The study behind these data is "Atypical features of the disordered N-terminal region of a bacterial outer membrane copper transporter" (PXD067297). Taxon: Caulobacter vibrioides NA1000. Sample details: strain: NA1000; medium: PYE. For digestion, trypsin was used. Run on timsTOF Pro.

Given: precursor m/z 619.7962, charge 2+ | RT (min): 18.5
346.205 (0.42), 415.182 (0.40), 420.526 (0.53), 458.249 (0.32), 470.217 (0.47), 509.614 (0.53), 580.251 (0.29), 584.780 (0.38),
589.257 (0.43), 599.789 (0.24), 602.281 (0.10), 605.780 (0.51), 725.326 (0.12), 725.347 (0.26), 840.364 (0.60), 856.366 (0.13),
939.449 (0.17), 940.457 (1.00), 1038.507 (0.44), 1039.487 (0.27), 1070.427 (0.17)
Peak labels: 346.205: y4 | 725.347: y7 | 840.364: y8 | 939.449: y9 | 470.217: y9^2 | 1038.507: y10
Top candidate: AEVVDSYEAGAK
Est. probability: 90%
Formula: C53H83N13O21
Monoisotopic mass: 1237.5826 Da
Matched intensity: 30%
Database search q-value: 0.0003
Organism: Caulobacter vibrioides
Measured neutral mass: 1237.578 Da
Order taken from the database: A1-E2, S6-E8, A9-K12